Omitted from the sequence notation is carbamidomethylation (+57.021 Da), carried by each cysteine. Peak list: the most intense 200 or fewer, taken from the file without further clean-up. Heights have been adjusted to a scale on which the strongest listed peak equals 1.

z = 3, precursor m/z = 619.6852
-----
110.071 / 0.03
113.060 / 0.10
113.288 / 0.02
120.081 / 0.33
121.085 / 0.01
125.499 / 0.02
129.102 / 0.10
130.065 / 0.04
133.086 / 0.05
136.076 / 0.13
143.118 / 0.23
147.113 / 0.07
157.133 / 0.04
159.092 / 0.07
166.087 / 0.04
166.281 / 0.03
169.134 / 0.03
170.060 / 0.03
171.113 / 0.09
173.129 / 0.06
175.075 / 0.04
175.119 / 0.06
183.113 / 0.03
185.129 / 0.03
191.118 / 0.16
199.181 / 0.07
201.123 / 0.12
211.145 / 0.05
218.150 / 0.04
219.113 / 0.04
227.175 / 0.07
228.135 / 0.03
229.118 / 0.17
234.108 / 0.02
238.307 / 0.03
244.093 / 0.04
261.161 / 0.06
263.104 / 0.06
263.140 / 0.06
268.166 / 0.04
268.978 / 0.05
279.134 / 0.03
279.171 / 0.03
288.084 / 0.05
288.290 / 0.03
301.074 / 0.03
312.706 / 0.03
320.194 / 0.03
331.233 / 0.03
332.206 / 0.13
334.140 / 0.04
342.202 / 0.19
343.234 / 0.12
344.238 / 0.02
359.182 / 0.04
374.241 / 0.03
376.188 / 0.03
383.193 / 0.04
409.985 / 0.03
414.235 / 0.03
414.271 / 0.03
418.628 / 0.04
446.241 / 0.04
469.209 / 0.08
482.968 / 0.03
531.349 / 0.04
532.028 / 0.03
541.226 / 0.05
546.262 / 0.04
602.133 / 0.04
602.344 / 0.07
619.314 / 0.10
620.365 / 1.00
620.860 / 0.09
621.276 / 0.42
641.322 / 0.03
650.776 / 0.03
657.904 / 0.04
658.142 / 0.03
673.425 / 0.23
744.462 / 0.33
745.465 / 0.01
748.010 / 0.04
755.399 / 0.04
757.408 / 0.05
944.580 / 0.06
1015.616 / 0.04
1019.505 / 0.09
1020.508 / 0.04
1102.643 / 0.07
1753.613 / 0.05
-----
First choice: GIIDGDALSASIAAASILAK 99%
Modified residues: none
Chemical formula: C81H141N21O28
Precursor mass error: +4.5 ppm
Share of listed intensity explained: 25%
Observed mass: 1856.034 Da
Annotated peaks: 147.113 -> y1; 218.150 -> y2; 331.233 -> y3; 531.349 -> y5; 673.425 -> y7; 744.462 -> y8; 944.580 -> y10; 1015.616 -> y11; 1102.643 -> y12; 171.113 -> b2; 755.399 -> b8; 129.102 -> y1-18; 201.123 -> y2-17; 143.118 -> a2; 244.093 -> int. GDA; 288.084 -> int. DGD; 342.202 -> int. IID; 745.465 -> y8+i

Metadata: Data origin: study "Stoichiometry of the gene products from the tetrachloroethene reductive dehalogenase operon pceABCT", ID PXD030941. The peptides result from digestion with trypsin. Instrument used: Orbitrap Exploris 480.